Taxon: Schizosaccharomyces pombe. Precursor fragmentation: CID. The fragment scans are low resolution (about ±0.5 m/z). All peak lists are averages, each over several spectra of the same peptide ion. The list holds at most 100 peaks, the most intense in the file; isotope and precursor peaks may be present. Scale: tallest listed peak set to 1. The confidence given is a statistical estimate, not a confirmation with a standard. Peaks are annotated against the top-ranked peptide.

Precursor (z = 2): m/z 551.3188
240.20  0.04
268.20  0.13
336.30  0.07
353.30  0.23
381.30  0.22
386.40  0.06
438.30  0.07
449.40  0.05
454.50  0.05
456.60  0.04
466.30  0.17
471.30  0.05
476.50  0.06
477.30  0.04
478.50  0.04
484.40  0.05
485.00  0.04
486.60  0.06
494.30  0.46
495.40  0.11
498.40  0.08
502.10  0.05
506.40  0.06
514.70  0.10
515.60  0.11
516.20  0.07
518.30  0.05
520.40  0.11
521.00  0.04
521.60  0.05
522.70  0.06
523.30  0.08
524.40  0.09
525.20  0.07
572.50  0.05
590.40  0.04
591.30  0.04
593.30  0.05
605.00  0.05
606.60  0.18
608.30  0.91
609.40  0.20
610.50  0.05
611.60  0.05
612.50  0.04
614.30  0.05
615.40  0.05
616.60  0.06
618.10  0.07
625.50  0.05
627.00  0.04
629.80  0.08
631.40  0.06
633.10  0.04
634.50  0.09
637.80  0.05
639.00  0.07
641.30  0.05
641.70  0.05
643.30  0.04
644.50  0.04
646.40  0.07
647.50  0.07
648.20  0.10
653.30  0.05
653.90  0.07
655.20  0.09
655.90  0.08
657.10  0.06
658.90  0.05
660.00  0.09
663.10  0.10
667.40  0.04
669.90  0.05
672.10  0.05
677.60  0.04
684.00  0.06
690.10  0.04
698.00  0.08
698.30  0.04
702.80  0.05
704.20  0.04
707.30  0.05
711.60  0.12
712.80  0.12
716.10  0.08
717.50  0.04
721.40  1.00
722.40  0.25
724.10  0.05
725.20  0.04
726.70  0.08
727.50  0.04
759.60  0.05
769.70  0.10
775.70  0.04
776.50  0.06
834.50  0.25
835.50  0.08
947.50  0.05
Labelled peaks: 608.30: y(5) | 721.40: y(6) | 834.50: y(7) | 947.50: y(8) | 268.20: b(3) | 381.30: b(4) | 494.30: b(5) | 591.30: y(5)-NH3 | 240.20: a(3) | 353.30: a(4) | 523.30: y(9)++ or a(6) | 495.40: b(5) isotope | 609.40: y(5) isotope | 722.40: y(6) isotope | 835.50: y(7) isotope
Proposed peptide: GPLIIGFQEK - secure
Modified residues: none; Formula: C52H84N12O14; Calculated mass: 1100.6230 Da; Protein: tRNA (uracil(54)-C(5))-methyltransferase (SPAC4G8.07c, Q09833); Location: 256-265; Taxon: Schizosaccharomyces pombe; Residues whose order the peaks leave open: G1-P2, G6-K10